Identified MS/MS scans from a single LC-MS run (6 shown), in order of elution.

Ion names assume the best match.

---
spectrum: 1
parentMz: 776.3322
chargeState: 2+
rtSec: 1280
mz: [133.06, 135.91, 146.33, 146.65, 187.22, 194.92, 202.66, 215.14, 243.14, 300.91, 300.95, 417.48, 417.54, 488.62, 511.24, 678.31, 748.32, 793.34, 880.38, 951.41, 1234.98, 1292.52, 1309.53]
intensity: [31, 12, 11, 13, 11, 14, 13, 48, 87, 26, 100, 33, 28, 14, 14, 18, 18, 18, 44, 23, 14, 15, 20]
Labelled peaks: y1 +N 133.06; y6 678.31; y7 +D 793.34; y8 +S 880.38; y9 +A 951.41; y12 +END 1309.53; b2 +IE 243.14; a2 215.14
Plausible peptides: {"IEENDASDNKTSDN": "high, 90%"}
Chemical formula: C59H94N18O31 | Bond coverage: 6 of 13 | Protein: Uncharacterized protein (KII88_09540, A0AB35G1T8) | Protein's organism: Leuconostoc gelidum | Order not shown by the fragments: I1-E2, E3-D5, N9-D13

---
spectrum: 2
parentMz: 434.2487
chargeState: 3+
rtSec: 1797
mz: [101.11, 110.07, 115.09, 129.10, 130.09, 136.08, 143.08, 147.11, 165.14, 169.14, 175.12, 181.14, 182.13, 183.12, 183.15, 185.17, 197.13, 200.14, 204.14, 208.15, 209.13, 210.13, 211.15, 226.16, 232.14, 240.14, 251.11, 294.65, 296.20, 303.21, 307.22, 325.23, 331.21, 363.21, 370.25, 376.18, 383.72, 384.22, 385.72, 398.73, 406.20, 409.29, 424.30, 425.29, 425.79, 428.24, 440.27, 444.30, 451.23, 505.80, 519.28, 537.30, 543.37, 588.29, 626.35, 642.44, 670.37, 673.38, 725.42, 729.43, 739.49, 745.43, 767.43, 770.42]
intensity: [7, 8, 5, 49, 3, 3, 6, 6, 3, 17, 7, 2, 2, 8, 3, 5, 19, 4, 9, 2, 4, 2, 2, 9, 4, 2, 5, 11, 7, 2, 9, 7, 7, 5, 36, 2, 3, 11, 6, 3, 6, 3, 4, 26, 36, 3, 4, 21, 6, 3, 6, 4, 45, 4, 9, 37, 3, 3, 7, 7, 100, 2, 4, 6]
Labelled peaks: y1 +K 147.11; y2 +G 204.14; y4 +SD 406.20; y5 +I 519.28; y7 +PI 729.43; y10^2 +SEK 537.30; y1-18 129.10; y1-17 130.09; b2-18 210.13; a2 200.14; precursor-18^3 428.24; immonium K 101.11
Plausible peptides: {"QVSEKPIISDGK": "high, 90%"}
Chemical formula: C56H97N15O20 | Bond coverage: 6 of 11 | Order not shown by the fragments: Q1-V2, S3-K5, P6-I7, S9-D10
Apparently also in the isolation window: KPVVIVGR, 2+, precursor 434.30. Ions: y1 175.12; b2 226.16; y2 232.14; b3 325.23; y3 331.21; b4 424.30; y4 444.30; y5 543.37; y6 642.44; y7 739.49

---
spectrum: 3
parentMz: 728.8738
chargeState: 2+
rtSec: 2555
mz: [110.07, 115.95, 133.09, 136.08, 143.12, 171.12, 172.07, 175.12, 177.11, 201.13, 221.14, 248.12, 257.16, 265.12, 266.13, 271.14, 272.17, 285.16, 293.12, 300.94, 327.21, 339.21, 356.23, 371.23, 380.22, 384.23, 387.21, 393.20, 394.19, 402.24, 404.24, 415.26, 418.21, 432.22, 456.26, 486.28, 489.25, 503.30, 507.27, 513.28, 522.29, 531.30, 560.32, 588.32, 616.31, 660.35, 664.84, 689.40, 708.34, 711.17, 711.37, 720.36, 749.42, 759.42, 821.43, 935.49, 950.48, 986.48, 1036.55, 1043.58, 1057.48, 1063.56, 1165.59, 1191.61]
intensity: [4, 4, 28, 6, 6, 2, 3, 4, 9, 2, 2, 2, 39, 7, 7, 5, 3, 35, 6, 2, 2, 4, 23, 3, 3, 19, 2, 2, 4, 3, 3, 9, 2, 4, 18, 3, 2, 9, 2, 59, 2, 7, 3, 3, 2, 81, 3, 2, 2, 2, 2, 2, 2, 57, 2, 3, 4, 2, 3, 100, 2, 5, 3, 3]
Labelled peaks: y1 +R 175.12; y3 +SM 393.20; y6 +VTD 708.34; y7 +L 821.43; y8 +E 950.48; y9 +L 1063.56; y10 +Q 1191.61; y11^2 +H 664.84; b3 +GAH 266.13; b4 +Q 394.19; b5 +L 507.27; b3-18 248.12; precursor-17^2 720.36; immonium H 110.07
Plausible peptides: {"GAHQLELVTDSMR": "high, 90%"}
Chemical formula: C60H101N19O21S | Bond coverage: 8 of 12 | Order not shown by the fragments: G1-A2, V8-D10, S11-M12

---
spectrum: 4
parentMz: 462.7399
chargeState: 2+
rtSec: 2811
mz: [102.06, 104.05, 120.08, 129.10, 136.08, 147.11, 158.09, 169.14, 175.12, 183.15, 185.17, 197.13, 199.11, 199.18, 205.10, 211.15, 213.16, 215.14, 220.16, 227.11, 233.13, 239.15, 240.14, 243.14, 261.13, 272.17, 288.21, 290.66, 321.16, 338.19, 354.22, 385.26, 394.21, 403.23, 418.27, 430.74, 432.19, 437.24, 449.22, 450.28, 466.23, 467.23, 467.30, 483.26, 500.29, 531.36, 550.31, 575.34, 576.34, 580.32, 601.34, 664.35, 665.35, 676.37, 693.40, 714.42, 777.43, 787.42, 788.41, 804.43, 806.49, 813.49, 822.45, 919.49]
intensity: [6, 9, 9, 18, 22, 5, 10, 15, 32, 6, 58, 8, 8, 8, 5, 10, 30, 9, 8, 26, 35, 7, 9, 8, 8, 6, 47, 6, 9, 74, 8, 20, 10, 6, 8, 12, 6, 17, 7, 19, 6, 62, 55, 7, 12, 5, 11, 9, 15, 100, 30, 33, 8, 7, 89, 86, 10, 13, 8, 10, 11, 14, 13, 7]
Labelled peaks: y1 +R 175.12; y2 +L 288.21; y3 +D 403.23; y4 +F 550.31; y5 +N 664.35; y6 +L 777.43; b2 +M[Oxidation]L 261.13; y1-17 158.09; b2-64 197.13; a2 233.13; precursor-64^2 430.74; immonium M 104.05; immonium F 120.08
Plausible peptides: {"M[Oxidation]LNFDLR": "very high, 99%"}
Chemical formula: C40H65N11O12S | Bond coverage: 6 of 6 | Order not shown by the fragments: none
Apparently also in the isolation window: KQPLPEILEYR, 3+, precursor 462.60. Ions: y2 338.19; b3 354.22; y3 467.23; b4 467.30; y4 580.32; b6 693.40; b7 806.49; y6 822.45

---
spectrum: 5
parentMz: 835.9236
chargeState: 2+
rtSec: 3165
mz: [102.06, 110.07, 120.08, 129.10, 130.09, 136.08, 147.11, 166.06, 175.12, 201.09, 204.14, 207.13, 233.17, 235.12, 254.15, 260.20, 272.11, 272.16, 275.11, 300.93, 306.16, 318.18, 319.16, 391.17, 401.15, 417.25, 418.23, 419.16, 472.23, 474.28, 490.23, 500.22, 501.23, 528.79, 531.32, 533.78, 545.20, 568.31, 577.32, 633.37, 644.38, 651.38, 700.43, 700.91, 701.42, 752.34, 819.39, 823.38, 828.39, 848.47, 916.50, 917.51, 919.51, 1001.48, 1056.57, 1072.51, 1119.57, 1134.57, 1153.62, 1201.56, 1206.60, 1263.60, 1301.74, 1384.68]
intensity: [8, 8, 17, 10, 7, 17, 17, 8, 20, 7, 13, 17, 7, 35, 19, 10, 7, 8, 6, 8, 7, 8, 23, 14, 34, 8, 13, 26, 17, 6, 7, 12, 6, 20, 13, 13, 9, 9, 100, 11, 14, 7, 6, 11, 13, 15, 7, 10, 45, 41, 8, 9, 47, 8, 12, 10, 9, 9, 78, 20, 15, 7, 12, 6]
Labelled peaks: y1 +R 175.12; y3 +LE 417.25; y4 +G 474.28; y6 +GL 644.38; y8 +GF 848.47; y9 +A 919.51; y10 +H 1056.57; y10^2 528.79; y11 +P 1153.62; y11^2 577.32; b2 +[Gln->pyro-Glu]-QY 275.11; b4 +GS 419.16; b7 +VPH 752.34; b8 +A 823.38; y11-18^2 568.31; b4-18 401.15; b5-18 500.22; a4 391.17; PH-28 internal 207.13; PH internal 235.12; PHA internal 306.16; immonium E 102.06; immonium H 110.07; immonium F 120.08; immonium Y 136.08
Plausible peptides: {"[Gln->pyro-Glu]-QYGSVPHAGFGLGLER": "high, 90%"}
Chemical formula: C76H111N21O22 | Bond coverage: 10 of 15 | Order not shown by the fragments: Q1-Y2, G3-S4, G9-F10, G11-L12, L14-E15

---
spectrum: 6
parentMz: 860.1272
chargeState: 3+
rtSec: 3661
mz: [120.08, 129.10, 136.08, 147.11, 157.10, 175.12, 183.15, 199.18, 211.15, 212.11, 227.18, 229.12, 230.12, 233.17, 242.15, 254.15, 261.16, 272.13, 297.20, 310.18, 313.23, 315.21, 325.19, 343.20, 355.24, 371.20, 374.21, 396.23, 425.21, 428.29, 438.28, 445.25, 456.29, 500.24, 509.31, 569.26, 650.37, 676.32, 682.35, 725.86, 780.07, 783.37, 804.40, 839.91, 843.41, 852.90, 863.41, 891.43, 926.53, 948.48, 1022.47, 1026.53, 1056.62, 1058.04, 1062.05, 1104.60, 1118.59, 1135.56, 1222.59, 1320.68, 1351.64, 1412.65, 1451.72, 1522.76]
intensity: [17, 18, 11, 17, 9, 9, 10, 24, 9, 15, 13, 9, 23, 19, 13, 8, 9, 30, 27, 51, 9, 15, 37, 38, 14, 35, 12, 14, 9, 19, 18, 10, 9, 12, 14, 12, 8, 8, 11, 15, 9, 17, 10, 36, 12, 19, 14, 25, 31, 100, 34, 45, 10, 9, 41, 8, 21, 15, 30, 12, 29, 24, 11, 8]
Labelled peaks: y1 +R 175.12; y7 863.41; y9 +LK 1104.60; y11 +TD 1320.68; y12 +M 1451.72; y13 +A 1522.76; y14^2 +Y 843.41; y16^2 +PI 948.48; y18^2 +GV 1026.53; y19^2 +A 1062.05; y20^2 +L 1118.59; b3 +AGT 230.12; b4 +I 343.20; b5 +L 456.29; b11 1056.62; b3-18 212.11; b4-18 325.19; b5-18 438.28; b6-18 509.31; a4 315.21; a5 428.29; LAG internal 242.15; GVP internal 254.15; ILAG internal 355.24; PIY internal 374.21; immonium Y 136.08
Plausible peptides: {"AGTILAGVPIYAMTDLKEQMTAQR": "very high, 99%"}
Chemical formula: C112H188N30O35S2 | Bond coverage: 12 of 23 | Order not shown by the fragments: A1-T3, G7-V8, P9-I10, T14-D15, L16-K17, E18-Q23

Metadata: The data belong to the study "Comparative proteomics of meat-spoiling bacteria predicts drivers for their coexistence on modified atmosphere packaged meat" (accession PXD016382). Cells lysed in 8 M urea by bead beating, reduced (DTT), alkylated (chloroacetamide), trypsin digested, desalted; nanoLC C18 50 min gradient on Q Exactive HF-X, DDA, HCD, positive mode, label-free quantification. Cleaved with trypsin. The instrument was Q Exactive HF-X, and the fragmentation method was HCD.